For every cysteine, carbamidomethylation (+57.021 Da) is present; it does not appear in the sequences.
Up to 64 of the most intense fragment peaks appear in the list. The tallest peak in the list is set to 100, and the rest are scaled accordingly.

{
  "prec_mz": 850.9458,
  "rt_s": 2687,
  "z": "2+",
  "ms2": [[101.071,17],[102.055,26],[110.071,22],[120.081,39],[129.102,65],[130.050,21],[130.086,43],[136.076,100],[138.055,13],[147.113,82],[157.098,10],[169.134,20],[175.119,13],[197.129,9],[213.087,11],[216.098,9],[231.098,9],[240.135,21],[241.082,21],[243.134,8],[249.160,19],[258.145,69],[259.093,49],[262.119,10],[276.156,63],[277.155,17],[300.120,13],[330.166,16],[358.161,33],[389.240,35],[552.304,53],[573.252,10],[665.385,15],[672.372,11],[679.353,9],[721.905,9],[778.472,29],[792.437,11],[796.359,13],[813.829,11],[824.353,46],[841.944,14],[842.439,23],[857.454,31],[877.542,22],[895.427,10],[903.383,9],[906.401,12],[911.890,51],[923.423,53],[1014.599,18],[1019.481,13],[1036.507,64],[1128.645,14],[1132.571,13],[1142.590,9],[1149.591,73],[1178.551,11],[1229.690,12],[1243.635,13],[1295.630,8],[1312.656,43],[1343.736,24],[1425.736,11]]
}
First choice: [Formyl]-TEVNTNHVLIYIEK
Conf.: uncertain, 60%
Also possible: T[Formyl]EVNTNHVLIYIEK (outside chance, 25%); another sequence or form (outside chance, 15%)
The site of the modification is ambiguous.
From protein: Pregnancy zone protein (Pzp, Q61838)
Explained peaks under the best match:
| m/z | ion |
|---|---|
| 102.06 | a1 |
| 110.07 | immonium H |
| 129.10 | y1-H2O |
| 130.05 | b1 |
| 130.09 | y1-NH3 |
| 136.08 | immonium Y |
| 147.11 | y1 |
| 216.10 | internal NT |
| 231.10 | a2 |
| 241.08 | b2-H2O |
| 243.13 | internal IE |
| 249.16 | internal IY-CO |
| 258.15 | y2-H2O |
| 259.09 | b2 |
| 276.16 | y2 |
| 277.16 | internal IY |
| 330.17 | a3 |
| 358.16 | b3 |
| 389.24 | y3 |
| 552.30 | y4 |
| 573.25 | b5 |
| 665.39 | y5 |
| 672.37 | y11(2+) |
| 721.91 | y12(2+) |
| 778.47 | y6 |
| 796.36 | a7 |
| 824.35 | b7 |
| 841.94 | p-H2O(2+) |
| 842.44 | p-NH3(2+) |
| 877.54 | y7 |
| 895.43 | a8 |
| 906.40 | b8-NH3 |
| 923.42 | b8 |
| 1014.60 | y8 |
| 1019.48 | b9-NH3 |
| 1036.51 | b9 |
| 1128.65 | y9 |
| 1132.57 | b10-NH3 |
| 1149.59 | b10 |
| 1229.69 | y10 |
| 1295.63 | b11-NH3 |
| 1312.66 | b11 |
| 1343.74 | y11 |
| 1425.74 | b12 |

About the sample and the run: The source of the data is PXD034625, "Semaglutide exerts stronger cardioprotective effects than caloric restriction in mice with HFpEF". Biological source: Mus musculus. Aged female mice were fed a high-fat diet with angiotensin II infusion to model HFpEF, then treated with semaglutide, vehicle or pair feeding, and compared with chow controls. Left ventricle and plasma proteomes were measured. Experimental condition: material: blood plasma. Digested with trypsin. The data were collected using HCD fragmentation.